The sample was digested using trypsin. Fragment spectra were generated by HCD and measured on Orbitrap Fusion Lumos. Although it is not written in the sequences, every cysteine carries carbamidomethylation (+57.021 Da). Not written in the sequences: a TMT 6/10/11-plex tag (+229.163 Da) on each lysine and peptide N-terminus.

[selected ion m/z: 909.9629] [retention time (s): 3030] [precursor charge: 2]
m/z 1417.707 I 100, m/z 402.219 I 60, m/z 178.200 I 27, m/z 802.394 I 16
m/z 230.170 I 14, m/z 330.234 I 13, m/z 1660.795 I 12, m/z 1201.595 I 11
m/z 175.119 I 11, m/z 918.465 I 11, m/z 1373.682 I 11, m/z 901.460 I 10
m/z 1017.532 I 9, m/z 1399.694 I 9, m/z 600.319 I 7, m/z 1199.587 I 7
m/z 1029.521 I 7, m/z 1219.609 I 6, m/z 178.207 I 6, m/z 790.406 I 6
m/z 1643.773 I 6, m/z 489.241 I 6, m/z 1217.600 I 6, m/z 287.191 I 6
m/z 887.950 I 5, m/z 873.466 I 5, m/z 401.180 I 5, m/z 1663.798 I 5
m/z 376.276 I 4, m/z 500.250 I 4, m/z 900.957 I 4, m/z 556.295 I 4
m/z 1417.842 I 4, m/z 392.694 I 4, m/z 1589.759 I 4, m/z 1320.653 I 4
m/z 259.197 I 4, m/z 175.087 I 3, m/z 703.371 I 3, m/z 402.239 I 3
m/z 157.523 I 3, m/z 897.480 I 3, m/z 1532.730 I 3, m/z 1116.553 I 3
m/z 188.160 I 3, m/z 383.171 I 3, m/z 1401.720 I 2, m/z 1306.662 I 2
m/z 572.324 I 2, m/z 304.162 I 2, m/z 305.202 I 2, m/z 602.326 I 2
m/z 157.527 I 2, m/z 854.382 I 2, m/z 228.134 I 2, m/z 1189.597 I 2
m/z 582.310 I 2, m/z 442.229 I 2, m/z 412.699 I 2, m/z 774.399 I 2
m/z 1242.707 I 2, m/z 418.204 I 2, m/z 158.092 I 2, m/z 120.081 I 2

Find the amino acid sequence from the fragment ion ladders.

Converting the precursor at m/z 909.9629 (2+) to neutral mass gives 1817.911 Da.

y series, C-terminal residue first, counted from water plus a proton (19.018):
y1 175.119: +156.101 = R
y2 304.162: +129.043 = E
y3 418.204: +114.042 = N
y4 489.241: +71.037 = A
y5 602.326: +113.085 = L/I
y6 703.371: +101.045 = T
y7 790.406: +87.035 = S
y8 918.465: +128.059 = Q
y9 1017.532: +99.067 = V
y ion 1219.609: +202.077 = perhaps A + M, or D + S, or T + T (order unknown)
y ion 1320.653: +101.044 = T
y ion 1417.707: +97.054 = P
y ion 1532.730: +115.023 = D
Remaining mass between the last y ion and MH+: 286.19 = G with the terminal +229.16

b ions read from the N-terminal end; the starting point is a proton (1.007):
b1 287.191: +286.184 = G with the terminal +229.16
b2 402.219: +115.028 = D
b4 600.319: +198.100 = perhaps P + T (order unknown)
b ion 802.394: +202.075 = perhaps A + M, or D + S (order unknown)
b ion 901.460: +99.066 = V
b ion 1029.521: +128.061 = Q
b ion 1116.553: +87.032 = S
b ion 1217.600: +101.047 = T
b ion 1401.720: +184.120 = perhaps A + L/I (order unknown)
How far from the last b ion to MH+ minus water? 399.19 = an unresolved gap

Putting the steps together: GDPT<202.075>VQSTLANER. This is not a full sequence. Each L may be isoleucine.

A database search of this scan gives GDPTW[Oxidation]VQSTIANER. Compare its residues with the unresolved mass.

W[Oxidation] weighs 202.074, for the gap of 202.075.
Its calculated mass is 1817.911 Da, and the precursor gives 1817.911.

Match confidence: 90%
Peak identities: 175.119 (y1), 304.162 (y2), 418.204 (y3), 489.241 (y4), 602.326 (y5), 703.371 (y6), 790.406 (y7), 918.465 (y8), 1017.532 (y9), 1219.609 (y10), 1320.653 (y11), 1417.707 (y12), 1532.730 (y13), 287.191 (b1), 402.219 (b2), 600.319 (b4), 802.394 (b5), 901.460 (b6), 1029.521 (b7), 1116.553 (b8), 1217.600 (b9), 1401.720 (b11), 158.092 (y1-NH3), 401.180 (y3-NH3), 1201.595 (y10-H2O), 1399.694 (y12-H2O), 582.310 (b4-H2O), 1199.587 (b9-H2O), 259.197 (a1), 572.324 (a4), 774.399 (a5), 873.466 (a6), 1189.597 (a9), 900.957 (precursor-H2O++), 228.134 (int. VQ), 500.250 (int. PTW[Oxidation]V), 230.170 (cleaved tag)